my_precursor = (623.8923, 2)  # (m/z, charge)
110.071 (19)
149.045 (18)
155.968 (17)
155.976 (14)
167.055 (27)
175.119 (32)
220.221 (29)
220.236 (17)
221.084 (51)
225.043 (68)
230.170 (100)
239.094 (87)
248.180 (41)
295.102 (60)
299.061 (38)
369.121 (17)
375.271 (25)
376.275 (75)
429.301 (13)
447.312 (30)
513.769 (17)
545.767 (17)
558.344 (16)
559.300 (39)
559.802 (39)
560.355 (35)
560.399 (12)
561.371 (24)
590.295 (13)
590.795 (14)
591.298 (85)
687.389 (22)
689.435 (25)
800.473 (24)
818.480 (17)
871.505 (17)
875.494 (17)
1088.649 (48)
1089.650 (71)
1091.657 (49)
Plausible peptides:
  K[TMT6plex]AEEIAK[TMT6plex], probability 70%
  [TMT6plex]-KAEEIAK[TMT6plex], probability 10%
Neutral mass: 1245.770 Da
Fragment annotation for the first candidate: tag ion = 230.170; y1 = 376.275; b2 = 429.301; y2 = 447.312; b3 = 558.344; y3 = 560.399; b4 = 687.389; y4 = 689.435; b5 = 800.473; y5 = 818.480; b6 = 871.505

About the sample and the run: Material from Oceanidesulfovibrio marinus was analysed. The sample: run type: fraction series; strain: CS1; material: cells. Proteins were digested with trypsin. Tandem mass spectra were obtained on Q Exactive Plus by means of HCD fragmentation.